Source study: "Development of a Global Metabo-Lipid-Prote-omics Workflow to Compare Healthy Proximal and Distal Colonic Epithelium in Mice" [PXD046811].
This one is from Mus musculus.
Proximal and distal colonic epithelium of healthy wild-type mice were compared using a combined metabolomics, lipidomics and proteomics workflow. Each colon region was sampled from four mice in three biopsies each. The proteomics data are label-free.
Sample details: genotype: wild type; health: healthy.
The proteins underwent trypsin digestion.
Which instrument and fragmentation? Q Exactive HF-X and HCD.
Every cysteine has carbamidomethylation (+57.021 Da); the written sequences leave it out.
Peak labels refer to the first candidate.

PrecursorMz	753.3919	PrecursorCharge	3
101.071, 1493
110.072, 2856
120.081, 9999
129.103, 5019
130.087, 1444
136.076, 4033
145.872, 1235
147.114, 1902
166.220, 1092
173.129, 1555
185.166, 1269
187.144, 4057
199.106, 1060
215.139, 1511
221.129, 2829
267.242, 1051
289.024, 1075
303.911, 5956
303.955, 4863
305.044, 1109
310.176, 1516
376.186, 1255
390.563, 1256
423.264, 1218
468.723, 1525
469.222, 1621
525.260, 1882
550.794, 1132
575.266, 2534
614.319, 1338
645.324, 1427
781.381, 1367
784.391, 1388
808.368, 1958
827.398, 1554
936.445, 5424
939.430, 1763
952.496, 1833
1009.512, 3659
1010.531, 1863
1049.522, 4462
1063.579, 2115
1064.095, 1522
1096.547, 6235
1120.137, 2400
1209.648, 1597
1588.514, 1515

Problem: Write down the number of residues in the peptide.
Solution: 19 amino acid residues.

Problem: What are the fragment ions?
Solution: y1 = 147.114, y2 = 310.176, y3 = 423.264, y8 = 952.496, y9 = 1009.512, y10 = 1096.547, y11 = 1209.648, b5 = 645.324, b6 = 808.368, b7 = 936.445, b7++ = 468.723, b8 = 1049.522, b8++ = 525.260, y1-H2O = 129.103, y1-NH3 = 130.087, immonium Q = 101.071, immonium H = 110.072, immonium F = 120.081, immonium Y = 136.076, b7++ iso1 = 469.222

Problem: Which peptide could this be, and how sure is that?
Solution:
1) NFHVFYQLLSGASEELLYK - 99%